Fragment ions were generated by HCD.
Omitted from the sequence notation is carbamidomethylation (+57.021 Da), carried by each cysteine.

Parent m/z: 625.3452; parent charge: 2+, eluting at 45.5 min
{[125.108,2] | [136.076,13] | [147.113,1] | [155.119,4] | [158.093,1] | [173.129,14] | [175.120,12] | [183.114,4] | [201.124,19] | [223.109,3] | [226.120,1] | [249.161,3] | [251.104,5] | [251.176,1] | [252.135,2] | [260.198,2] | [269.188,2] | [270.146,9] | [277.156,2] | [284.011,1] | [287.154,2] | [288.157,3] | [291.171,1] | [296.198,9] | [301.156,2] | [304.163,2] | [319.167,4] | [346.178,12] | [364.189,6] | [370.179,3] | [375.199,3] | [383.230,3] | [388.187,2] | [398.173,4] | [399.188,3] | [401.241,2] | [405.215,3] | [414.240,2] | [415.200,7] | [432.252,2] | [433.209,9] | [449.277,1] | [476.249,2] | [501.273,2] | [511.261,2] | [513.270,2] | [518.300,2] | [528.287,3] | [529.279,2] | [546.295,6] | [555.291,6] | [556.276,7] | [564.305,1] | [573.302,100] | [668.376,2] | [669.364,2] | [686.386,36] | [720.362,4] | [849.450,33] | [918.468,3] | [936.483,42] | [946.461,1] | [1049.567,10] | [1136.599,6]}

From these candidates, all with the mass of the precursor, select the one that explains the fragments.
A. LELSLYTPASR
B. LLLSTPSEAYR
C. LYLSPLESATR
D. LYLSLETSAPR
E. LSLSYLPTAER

E.

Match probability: 99%
Peak identities: immonium Y (136.076); y_1-NH3 (158.093); a_2 (173.129); y_1 (175.120); b_2-H2O (183.114); b_2 (201.124); SY-CO internal (223.109); YL-CO internal (249.161); SY internal (251.104); PTA-H2O internal (252.135); PTA internal (270.146); YL internal (277.156); y_5^2+ (287.154); SLS internal (288.157); b_3-H2O (296.198); y_2 (304.163); LSY-H2O internal (346.178); LSY internal (364.189); y_3 (375.199); b_4-H2O (383.230); PTAE internal (399.188); b_4 (401.241); y_4 (476.249); b_5-H2O (546.295); y_5-H2O (555.291); y_5-NH3 (556.276); b_5 (564.305); y_5 (573.302); y_6-H2O (668.376); y_6-NH3 (669.364); y_6 (686.386); y_7 (849.450); y_8-H2O (918.468); y_8 (936.483); y_9 (1049.567); y_10 (1136.599)